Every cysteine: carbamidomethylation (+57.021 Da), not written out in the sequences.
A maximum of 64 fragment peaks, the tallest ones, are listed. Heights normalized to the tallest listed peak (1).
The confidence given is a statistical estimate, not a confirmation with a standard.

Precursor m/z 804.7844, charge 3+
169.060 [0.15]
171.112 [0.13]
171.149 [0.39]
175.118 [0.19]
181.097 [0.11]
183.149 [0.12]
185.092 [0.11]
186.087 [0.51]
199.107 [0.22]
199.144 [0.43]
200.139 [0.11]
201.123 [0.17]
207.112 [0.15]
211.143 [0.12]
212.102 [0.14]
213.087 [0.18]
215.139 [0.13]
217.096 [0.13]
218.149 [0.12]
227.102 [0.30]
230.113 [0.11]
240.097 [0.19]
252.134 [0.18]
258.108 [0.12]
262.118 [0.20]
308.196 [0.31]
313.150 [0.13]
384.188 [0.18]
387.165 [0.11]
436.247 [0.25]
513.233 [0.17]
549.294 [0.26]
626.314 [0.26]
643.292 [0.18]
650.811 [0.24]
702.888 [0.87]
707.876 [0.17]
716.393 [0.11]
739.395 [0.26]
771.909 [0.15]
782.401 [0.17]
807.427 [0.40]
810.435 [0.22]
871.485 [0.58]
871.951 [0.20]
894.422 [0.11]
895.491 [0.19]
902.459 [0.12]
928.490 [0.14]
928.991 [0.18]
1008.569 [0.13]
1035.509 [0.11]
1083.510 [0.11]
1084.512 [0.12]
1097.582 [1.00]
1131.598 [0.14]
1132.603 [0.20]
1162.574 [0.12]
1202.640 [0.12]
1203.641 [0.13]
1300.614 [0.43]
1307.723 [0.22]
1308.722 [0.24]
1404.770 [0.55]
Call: VVAPTNAEILPPLPEPEAGELKK (confidence 90%)
Monoisotopic mass: 2411.3312 Da; Backbone bonds with an ion: 7 of 22; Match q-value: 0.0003; Source protein: MAP kinase-activating death domain protein (MADD, A0A671Y361); Protein positions: 417-439; Taxon: Sparus aurata
Peak identities: 171.149 a2; 199.144 b2; 240.097 EAG-H2O internal; 258.108 EAG internal; 308.196 LPP internal; 313.150 PTN internal; 384.188 APTN internal; 436.247 y8²⁺; 513.233 PTNAE internal; 549.294 y10²⁺; 626.314 PTNAEI internal; 702.888 y13²⁺; 782.401 b8; 871.485 y8; 895.491 b9; 1008.569 b10; 1097.582 y10; 1307.723 y12; 1308.722 y12+i; 1404.770 y13

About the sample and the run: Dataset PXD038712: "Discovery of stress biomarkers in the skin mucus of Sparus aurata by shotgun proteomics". Species sampled: Sparus aurata. Experimental condition: material: skin mucus; treatment: hypoxia. For digestion, trypsin was used. Acquisition instrument: Q Exactive.